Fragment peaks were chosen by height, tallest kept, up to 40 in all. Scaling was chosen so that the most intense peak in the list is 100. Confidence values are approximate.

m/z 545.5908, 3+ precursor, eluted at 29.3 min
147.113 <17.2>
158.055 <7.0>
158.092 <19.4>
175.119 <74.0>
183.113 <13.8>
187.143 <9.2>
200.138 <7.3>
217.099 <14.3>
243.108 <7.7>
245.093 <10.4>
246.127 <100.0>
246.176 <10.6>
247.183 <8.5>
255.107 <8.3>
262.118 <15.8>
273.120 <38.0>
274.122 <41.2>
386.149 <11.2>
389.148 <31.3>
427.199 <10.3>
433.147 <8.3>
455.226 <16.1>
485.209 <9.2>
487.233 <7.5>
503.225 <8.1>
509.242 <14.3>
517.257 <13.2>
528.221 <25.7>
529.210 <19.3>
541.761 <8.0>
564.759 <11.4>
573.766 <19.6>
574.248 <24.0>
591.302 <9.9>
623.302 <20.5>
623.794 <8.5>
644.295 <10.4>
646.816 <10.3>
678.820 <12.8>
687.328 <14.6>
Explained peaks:
175.119 y1+ +R
574.248 y4+ +HM(ox)D
687.328 y5+ +L
509.242 y8++ +SDK
573.766 y9++ +E
623.302 y10++ +V
262.118 b2+ +FN
158.092 y1-NH3+
273.120 y2-NH3+
564.759 y9-H2O++
591.302 y10-CH4SO++
678.820 y11-NH3++
245.093 b2-NH3+
Proposed peptides: {"FNQVESDKLHM(ox)DR": "firm"}
Molecular formula: C68H107N21O24S
Calculated monoisotopic mass: 1633.7519 Da
Error: -0.8 ppm
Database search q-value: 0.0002
Organism: Mus musculus
Residues whose order the peaks leave open: F1-N2, S6-K8, H10-D12

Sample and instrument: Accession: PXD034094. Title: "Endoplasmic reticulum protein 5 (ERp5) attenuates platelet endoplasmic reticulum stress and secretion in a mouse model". In terms of species, the sample is from Mus musculus. Conditions of this sample: genotype: wild type; material: platelet releasate; treatment: thrombin 0.5 U/ml; time: 5 min; sex: male. Enzymatic digestion was performed using trypsin. MS2 spectra: HCD, acquired on Q Exactive HF.